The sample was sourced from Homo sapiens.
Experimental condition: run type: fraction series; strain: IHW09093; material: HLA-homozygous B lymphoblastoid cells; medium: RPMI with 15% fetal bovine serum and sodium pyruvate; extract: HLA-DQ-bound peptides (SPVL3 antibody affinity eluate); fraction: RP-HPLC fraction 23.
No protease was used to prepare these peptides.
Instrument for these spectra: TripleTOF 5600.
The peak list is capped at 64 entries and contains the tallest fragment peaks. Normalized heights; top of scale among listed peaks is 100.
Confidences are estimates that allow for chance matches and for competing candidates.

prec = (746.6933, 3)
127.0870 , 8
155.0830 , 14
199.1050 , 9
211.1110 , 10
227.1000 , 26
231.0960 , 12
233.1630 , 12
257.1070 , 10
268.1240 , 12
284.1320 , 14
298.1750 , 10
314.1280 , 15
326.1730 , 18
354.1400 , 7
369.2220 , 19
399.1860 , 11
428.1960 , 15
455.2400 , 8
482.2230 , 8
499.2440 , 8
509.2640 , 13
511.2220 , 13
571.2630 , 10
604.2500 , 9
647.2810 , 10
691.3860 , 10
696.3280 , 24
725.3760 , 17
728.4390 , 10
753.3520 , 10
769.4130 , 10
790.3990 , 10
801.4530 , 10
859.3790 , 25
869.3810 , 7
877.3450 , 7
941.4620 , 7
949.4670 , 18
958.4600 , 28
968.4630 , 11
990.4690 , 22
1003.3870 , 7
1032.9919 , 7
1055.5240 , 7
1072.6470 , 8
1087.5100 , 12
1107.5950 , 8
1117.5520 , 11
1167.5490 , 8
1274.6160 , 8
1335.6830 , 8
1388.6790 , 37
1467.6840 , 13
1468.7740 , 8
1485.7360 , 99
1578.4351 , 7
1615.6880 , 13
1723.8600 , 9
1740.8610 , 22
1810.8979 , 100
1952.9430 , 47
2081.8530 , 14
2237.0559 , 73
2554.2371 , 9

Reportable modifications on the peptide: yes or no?
No, there is none to report.

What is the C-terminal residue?
R, arginine.

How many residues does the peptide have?
Peptide length = 20 residues.

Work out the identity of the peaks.
a2 at 127.0870 | b2 at 155.0830 | int PEV at 326.1730 | y3 at 369.2220 | b4 at 428.1960 | y6 at 696.3280 | b7 at 753.3520 | y7 at 859.3790 | y17(2+) at 949.4670 | y8 at 958.4600 | y9 at 1087.5100 | y12 at 1388.6790 | y13 at 1485.7360 | y16 at 1810.8979

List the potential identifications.
GPWSPEVPSTLEVYSCHPPR
Probability: 0.99

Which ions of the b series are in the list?
b2, b4 and b7.

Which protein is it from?
Interleukin-21 receptor (IL21R, Q9HBE5), residues 304 to 323.

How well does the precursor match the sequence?
The deviation from the calculated m/z of 746.6931 is +0.2 ppm.

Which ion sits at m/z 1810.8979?
m/z 1810.8979 is identified as y16, representing the last 16 residues (PEVPSTLEVYSCHPPR), charge 1+.